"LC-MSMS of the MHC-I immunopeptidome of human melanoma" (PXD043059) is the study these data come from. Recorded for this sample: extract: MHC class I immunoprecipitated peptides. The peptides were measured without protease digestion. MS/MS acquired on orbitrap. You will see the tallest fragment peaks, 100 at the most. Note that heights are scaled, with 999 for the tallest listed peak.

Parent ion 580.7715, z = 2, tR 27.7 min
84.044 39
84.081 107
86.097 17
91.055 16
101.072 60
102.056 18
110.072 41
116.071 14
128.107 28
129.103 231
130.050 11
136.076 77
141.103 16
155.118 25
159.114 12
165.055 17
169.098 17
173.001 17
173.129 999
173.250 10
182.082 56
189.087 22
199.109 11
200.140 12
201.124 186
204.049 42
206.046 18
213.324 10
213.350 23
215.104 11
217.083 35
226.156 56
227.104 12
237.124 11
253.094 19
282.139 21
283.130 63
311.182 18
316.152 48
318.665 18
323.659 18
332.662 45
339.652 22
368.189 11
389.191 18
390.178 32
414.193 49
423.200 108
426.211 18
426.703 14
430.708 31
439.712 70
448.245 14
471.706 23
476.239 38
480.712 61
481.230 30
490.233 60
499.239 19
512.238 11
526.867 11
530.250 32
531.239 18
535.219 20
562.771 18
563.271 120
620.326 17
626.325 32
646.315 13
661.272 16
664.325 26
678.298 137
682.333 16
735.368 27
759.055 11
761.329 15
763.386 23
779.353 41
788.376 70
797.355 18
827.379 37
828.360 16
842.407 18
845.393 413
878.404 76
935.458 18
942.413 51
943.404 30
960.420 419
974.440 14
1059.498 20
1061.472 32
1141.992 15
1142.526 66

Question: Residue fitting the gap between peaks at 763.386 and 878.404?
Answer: The distance between the peaks is 115.018, which fits the residue mass of aspartate (D), 115.027.

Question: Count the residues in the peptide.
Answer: A total of 10 residues.

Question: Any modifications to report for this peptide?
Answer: No.

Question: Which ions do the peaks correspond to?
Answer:
- H immonium, 110.072
- Y immonium, 136.076
- a2, 173.129
- y1, 182.082
- int(DT-CO), 189.087
- b2, 201.124
- int(VD), 215.104
- int(DT), 217.083
- int(HD), 253.094
- y2, 283.130
- int(GPR), 311.182
- b3, 316.152
- y7-H2O++, 414.193
- y7++, 423.200
- int(DGPR), 426.211
- b8-H2O++, 430.708
- b8++, 439.712
- int(GPRH), 448.245
- y8-H2O++, 471.706
- y8++, 480.712
- b9-H2O++, 481.230
- b9++, 490.233
- y9++, 530.250
- y4, 535.219
- b6, 626.325
- b7, 763.386
- y6, 788.376
- y7-H2O, 827.379
- y7-NH3, 828.360
- y7, 845.393
- b8, 878.404
- y8-H2O, 942.413
- y8-NH3, 943.404
- y8, 960.420
- y9, 1059.498

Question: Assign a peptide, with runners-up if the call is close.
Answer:
1. TVDGPRHDTY (firm, 99%)